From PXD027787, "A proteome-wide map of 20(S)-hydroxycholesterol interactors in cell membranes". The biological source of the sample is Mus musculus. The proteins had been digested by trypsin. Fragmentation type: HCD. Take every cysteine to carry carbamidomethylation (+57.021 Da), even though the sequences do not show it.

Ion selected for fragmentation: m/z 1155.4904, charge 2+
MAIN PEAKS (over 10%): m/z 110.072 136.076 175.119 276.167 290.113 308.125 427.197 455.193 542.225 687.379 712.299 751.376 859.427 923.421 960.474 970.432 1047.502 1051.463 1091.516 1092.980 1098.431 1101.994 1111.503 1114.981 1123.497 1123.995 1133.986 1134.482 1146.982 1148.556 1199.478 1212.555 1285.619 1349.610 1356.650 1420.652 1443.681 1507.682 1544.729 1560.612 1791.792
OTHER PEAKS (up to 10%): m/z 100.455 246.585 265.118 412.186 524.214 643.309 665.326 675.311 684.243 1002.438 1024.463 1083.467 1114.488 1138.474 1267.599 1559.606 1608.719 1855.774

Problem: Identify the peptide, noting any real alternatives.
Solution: [Carbamyl]-TYFSCTSAHTSTGDGTAM[Oxidation]VTR (fairly confident)

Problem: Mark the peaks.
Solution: {"immonium H": 110.072, "immonium Y": 136.076, "y1": 175.119, "y2": 276.167, "b2-H2O": 290.113, "b2": 308.125, "a3": 427.197, "b3": 455.193, "b4-H2O": 524.214, "b4": 542.225, "y13-CH4SO++": 643.309, "y13++": 675.311, "b5-H2O": 684.243, "y7-CH4SO": 687.379, "y7": 751.376, "y9-CH4SO": 859.427, "y9": 923.421, "y10-CH4SO": 960.474, "y10": 1024.463, "y11-CH4SO": 1047.502, "y20-CH4SO++": 1051.463, "y20++": 1083.467, "b9": 1098.431, "y11": 1111.503, "prec-CH4SO++": 1123.497, "prec-CH4SO++ 13C": 1123.995, "prec-NH3++": 1146.982, "y12-CH4SO": 1148.556, "b10": 1199.478, "y12": 1212.555, "y13-CH4SO": 1285.619, "y13": 1349.610, "y14-CH4SO": 1356.650, "y14": 1420.652, "y15-CH4SO": 1443.681, "y15": 1507.682, "y16-CH4SO": 1544.729, "b14": 1559.606, "b14 13C": 1560.612, "y16": 1608.719, "y18-CH4SO": 1791.792, "y18": 1855.774}

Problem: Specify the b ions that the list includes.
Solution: b2, b3, b4, b9, b10 and b14.

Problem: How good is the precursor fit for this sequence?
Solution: Calc. m/z 1155.4917, error -1.1 ppm.

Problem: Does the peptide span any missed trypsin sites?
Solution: Missed cleavages: none.